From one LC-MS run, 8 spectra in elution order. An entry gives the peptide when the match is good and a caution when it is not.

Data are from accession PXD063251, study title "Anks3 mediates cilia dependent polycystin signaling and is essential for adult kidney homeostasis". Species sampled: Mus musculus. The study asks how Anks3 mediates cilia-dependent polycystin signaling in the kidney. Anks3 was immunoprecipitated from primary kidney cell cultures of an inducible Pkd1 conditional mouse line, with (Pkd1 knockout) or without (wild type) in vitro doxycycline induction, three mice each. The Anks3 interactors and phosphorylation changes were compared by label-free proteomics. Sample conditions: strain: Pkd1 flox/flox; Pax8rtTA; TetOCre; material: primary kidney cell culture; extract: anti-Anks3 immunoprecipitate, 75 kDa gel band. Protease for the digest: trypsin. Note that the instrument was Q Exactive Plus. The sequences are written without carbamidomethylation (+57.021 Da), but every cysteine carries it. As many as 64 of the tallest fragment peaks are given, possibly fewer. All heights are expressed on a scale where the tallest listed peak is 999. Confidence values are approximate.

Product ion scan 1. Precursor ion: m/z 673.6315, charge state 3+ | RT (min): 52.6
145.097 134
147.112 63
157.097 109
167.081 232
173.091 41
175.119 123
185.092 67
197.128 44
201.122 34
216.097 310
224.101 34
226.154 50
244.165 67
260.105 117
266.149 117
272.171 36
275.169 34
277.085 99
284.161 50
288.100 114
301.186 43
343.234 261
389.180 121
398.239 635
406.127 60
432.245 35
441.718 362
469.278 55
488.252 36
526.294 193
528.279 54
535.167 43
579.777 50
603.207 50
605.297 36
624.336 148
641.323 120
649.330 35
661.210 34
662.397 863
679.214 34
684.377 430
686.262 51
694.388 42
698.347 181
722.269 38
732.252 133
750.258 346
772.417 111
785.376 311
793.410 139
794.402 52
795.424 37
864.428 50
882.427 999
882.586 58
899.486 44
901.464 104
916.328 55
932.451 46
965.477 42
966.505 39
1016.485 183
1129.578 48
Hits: unidentified

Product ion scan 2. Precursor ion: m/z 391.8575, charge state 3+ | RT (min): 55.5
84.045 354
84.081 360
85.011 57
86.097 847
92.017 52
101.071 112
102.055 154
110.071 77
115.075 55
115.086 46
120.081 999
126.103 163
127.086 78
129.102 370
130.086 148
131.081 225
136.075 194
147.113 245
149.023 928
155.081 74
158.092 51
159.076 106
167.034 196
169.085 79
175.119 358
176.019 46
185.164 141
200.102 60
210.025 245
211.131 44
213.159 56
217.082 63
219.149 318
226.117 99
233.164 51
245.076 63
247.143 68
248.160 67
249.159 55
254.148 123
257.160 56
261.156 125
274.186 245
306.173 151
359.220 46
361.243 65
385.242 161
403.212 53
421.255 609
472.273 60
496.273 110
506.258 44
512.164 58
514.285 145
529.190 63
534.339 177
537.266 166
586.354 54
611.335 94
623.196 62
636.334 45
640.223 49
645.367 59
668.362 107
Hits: unknown

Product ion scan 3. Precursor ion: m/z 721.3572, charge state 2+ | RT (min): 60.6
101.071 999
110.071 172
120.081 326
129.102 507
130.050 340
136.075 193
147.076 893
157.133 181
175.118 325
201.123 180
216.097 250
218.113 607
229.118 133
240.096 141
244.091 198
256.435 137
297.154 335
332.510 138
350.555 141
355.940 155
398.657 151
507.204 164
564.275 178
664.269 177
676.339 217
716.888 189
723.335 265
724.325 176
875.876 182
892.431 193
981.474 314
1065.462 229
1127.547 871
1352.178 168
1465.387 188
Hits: unknown

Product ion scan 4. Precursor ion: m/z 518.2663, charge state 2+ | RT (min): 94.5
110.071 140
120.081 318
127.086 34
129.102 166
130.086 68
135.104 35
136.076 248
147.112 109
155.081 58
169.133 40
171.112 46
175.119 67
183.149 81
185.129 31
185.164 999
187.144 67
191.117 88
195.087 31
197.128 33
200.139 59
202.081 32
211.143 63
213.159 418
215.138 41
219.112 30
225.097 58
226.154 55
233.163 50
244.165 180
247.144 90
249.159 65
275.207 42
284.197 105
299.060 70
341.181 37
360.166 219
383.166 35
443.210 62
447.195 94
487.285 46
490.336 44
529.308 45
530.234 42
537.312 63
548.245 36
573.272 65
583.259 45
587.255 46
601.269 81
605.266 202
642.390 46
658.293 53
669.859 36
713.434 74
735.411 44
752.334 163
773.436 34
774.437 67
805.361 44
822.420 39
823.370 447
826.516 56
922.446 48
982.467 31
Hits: unidentified

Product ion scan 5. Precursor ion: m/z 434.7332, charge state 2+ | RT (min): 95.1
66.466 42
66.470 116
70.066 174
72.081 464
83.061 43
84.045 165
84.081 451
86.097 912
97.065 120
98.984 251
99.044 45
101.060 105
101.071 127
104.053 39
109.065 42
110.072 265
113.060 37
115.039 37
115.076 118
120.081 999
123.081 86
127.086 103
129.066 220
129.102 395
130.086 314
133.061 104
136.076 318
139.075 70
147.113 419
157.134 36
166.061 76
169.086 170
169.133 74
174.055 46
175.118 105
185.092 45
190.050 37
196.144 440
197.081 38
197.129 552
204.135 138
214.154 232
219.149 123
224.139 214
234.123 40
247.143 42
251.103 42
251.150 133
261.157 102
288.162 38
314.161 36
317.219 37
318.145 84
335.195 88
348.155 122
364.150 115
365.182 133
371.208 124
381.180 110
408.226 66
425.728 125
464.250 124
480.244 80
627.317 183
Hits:
1. QLYMVSK [outside chance, 35%]
Annotation: 72.081 (imm V) | 84.045 (imm Q-NH3) | 84.081 (imm K-NH3) | 86.097 (imm L/I) | 101.071 (a1+) | 104.053 (imm M) | 129.102 (y1-H2O+) | 130.086 (y1-NH3+) | 136.076 (imm Y) | 147.113 (y1+) | 214.154 (a2+) | 224.139 (b2-H2O+) | 314.161 (y5++) | 425.728 (prec-H2O++) | 464.250 (y4+) | 627.317 (y5+)

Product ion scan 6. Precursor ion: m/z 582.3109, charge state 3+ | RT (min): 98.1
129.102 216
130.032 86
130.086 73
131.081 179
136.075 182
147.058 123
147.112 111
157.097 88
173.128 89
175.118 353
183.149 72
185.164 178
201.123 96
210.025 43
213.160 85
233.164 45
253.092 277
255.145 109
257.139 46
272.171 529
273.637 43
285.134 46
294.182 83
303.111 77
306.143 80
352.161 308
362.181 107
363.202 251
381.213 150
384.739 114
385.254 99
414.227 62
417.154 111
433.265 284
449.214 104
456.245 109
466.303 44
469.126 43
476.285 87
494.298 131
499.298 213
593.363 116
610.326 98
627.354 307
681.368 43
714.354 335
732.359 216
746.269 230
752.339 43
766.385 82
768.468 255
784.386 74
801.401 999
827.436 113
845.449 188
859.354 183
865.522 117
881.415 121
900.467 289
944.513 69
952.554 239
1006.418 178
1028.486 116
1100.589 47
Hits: none found

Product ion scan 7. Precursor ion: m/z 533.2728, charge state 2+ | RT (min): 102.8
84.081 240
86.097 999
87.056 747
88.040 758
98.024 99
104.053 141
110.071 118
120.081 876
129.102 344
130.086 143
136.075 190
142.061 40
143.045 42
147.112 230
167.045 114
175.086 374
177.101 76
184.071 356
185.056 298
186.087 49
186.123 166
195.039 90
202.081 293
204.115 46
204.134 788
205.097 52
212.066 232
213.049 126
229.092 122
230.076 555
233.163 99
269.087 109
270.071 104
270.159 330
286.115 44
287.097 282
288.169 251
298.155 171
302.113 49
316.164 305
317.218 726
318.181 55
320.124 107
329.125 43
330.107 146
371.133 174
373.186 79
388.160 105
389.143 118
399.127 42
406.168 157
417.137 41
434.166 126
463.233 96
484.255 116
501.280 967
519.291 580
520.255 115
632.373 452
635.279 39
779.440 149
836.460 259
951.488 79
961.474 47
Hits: unidentified

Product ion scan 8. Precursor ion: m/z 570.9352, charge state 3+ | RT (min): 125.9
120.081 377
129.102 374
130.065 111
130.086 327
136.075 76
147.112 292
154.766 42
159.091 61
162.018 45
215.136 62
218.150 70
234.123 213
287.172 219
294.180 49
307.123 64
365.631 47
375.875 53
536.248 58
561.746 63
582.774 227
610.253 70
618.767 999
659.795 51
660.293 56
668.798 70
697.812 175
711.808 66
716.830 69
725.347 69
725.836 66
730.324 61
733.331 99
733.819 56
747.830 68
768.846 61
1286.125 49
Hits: unidentified